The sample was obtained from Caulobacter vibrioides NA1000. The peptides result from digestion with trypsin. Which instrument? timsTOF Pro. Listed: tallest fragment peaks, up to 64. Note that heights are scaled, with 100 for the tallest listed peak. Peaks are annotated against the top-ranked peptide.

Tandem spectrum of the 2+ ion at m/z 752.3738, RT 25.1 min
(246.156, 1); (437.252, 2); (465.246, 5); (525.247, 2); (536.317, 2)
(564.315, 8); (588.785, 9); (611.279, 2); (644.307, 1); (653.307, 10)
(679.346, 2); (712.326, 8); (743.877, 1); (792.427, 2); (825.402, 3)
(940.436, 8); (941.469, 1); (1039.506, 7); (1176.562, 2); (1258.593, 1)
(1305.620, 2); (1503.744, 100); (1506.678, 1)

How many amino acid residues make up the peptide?
13 residues long.

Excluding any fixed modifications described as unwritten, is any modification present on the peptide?
None to report.

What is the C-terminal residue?
Arginine, R.

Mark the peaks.
  1503.744 p
  653.307 y(11)++
  588.785 y(10)++
  940.436 y(8)
  564.315 b(5)
  712.326 y(6)
  1039.506 y(9)
  465.246 b(4)
  825.402 y(7)
  437.252 a(4)
  679.346 b(6)
  1176.562 y(10)
  792.427 b(7)
  1305.620 y(11)
  536.317 a(5)
  611.279 y(5)
  1258.593 b(11)
  644.307 y(11)-H2O++
  246.156 y(2)

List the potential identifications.
VVEHVDITSYDAR - 0.99

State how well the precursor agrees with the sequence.
Since the calculated m/z is 752.3755, the error works out to -2.3 ppm.

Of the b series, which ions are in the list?
b4, b5, b6, b7 and b11.

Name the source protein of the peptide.
Deoxyhypusine synthase-like protein (CC_0359, Q9AB72), residues 34 to 46.

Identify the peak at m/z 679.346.
m/z 679.346, ion b(6), the first 6 residues (VVEHVD), charge 1+.